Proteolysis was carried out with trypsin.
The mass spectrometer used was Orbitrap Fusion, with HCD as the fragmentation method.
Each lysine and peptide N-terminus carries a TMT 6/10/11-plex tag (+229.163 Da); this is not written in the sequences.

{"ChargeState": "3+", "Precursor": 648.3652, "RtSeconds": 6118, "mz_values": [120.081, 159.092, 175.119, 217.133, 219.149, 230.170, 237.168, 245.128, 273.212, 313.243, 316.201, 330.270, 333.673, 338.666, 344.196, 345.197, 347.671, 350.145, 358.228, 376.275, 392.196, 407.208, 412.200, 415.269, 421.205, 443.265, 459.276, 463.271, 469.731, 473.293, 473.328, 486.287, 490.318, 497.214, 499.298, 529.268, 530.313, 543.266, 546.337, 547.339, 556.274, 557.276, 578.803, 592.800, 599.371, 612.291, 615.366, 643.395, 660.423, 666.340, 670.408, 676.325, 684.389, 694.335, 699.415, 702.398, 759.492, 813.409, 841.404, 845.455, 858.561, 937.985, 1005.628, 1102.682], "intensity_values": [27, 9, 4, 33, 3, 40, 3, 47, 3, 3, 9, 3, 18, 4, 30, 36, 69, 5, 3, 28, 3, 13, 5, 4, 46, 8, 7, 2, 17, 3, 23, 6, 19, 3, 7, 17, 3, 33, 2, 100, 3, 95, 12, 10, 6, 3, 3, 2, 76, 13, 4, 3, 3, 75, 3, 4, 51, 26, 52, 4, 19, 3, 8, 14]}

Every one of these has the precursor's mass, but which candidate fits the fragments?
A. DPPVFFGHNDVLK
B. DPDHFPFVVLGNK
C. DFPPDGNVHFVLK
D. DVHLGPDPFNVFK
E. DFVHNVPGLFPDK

The answer is B. The counts of b and y ions that match are 2 for A, 17 for B, 2 for C, 2 for D and 2 for E.

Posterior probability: 99%
Marked peaks: y3 at 547.339, b3 at 557.276, y4 at 660.423, b4 at 694.335, b4(2+) at 347.671, b5 at 841.404, y5 at 759.492, int. FP at 245.128, b5(2+) at 421.205, intact tag at 230.170, b1 at 345.197, int. FP-CO at 217.133, b7(2+) at 543.266, int. PFV at 344.196, y1 at 376.275, immonium F at 120.081, a5 at 813.409, y2 at 490.318, y6 at 858.561, b6(2+) at 469.731, y8 at 1102.682, a4 at 666.340, b8(2+) at 592.800, int. PFVV at 443.265, y7 at 1005.628, int. PDH at 350.145, b5-H2O(2+) at 412.200, b4-H2O(2+) at 338.666, int. PDHF at 497.214, b4-H2O at 676.325, y3-NH3 at 530.313, y2-NH3 at 473.293, int. FPF at 392.196, y4-NH3 at 643.395